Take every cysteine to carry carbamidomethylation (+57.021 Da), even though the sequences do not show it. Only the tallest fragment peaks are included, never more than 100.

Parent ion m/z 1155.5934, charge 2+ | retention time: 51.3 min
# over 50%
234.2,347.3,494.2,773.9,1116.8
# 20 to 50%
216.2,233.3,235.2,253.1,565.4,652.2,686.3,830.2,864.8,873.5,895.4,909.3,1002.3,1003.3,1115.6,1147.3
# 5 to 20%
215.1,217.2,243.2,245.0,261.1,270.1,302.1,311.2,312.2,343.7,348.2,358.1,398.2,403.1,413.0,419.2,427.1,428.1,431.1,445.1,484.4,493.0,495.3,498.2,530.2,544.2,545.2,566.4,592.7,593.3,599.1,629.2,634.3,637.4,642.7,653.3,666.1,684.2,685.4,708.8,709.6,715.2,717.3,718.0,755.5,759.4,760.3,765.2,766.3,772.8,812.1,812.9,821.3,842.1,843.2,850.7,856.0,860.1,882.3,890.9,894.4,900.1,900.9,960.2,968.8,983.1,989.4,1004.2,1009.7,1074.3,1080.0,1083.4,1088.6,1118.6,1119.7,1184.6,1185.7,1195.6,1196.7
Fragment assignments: y2 = 234.2, y3 = 347.3, y4 = 494.2, y5 = 565.4, y8 = 894.4, y11 = 1195.6, b2 = 270.1, b3 = 398.2, b6 = 685.4, b8 = 873.5, b10 = 1115.6, b14^2 = 773.9, y2-H2O = 216.2, b2-NH3 = 253.1, b7-NH3 = 755.5, b11-H2O = 1184.6, b11-NH3 = 1185.7, y4 M+1 = 495.3, y5 M+1 = 566.4, y11 M+1 = 1196.7
Potential peptides:
1. IRQTGESTEISVDELSAFISK (confident, 99%)
Mods: none
Calculated mass: 2309.1751 Da
Precursor error: -1.2 ppm
Matched intensity: 34%
Bond coverage: 11 of 20
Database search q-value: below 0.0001
Taxon: Bacillus subtilis
Observed mass: 2309.172 Da
Order taken from the database: I1-R2, T4-E6, S7-T8, E9-I10, S11-D13, L15-S16, S20-K21

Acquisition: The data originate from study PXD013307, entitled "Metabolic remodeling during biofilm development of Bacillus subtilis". Sample origin: Bacillus subtilis subsp. subtilis NCIB 3610 = ATCC 6051 = DSM 10. Sample details: strain: NCIB 3610; material: pellicle biofilm cells; time: 28 h. Proteins were digested with trypsin. The experiment used HCD for fragmentation. MS2 resolution: low (0.5 m/z tolerance).